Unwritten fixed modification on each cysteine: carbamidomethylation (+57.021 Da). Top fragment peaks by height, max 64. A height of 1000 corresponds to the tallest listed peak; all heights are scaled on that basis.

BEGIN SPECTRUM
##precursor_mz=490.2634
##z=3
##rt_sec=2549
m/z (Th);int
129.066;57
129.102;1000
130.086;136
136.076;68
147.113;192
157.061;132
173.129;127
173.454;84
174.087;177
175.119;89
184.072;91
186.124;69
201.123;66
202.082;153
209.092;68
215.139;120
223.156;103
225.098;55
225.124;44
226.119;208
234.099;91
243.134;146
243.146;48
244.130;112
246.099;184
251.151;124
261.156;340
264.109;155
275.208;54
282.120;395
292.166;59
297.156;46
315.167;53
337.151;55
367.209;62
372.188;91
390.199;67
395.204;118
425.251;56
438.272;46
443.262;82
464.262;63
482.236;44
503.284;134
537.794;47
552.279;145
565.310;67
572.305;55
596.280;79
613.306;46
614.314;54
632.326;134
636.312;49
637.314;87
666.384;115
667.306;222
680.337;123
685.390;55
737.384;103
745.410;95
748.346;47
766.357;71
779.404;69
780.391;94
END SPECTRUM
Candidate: GSHLSGGKLELENK
Estimated confidence: very strong, 99%
Also possible: none close
Mods: none
Formula: C62H105N19O22
Theoretical neutral mass: 1467.7682 Da
Bond coverage: 10 of 13
Source protein: Outer membrane autotransporter barrel domain protein (HMPREF0397_1639, D5REK4)
Species: Fusobacterium nucleatum
Precursor neutral mass: 1467.768 Da
Order not shown by the fragments: G1-H3
Fragment annotation:
- 129.102: y1-H2O
- 130.086: y1-NH3
- 147.113: y1
- 184.072: internal-SGG-H2O
- 202.082: internal-SGG
- 243.146: y2-H2O
- 244.130: y2-NH3
- 261.156: y2
- 264.109: b3-H2O
- 282.120: b3
- 315.167: internal-LSGG
- 367.209: a4
- 372.188: y3-H2O
- 390.199: y3
- 395.204: b4
- 482.236: b5
- 503.284: y4
- 537.794: y10^2
- 596.280: b7
- 614.314: y5-H2O
- 632.326: y5
- 745.410: y6

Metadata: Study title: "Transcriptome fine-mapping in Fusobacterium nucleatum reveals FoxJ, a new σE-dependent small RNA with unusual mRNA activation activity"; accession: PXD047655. Material from Fusobacterium nucleatum subsp. nucleatum ATCC 23726 was analysed. Sample details: strain: ATCC 23726; material: cells; genome: NZ_CP028109.1. Digested with trypsin. The measurements used Orbitrap Fusion as the mass spectrometer and HCD for fragmentation.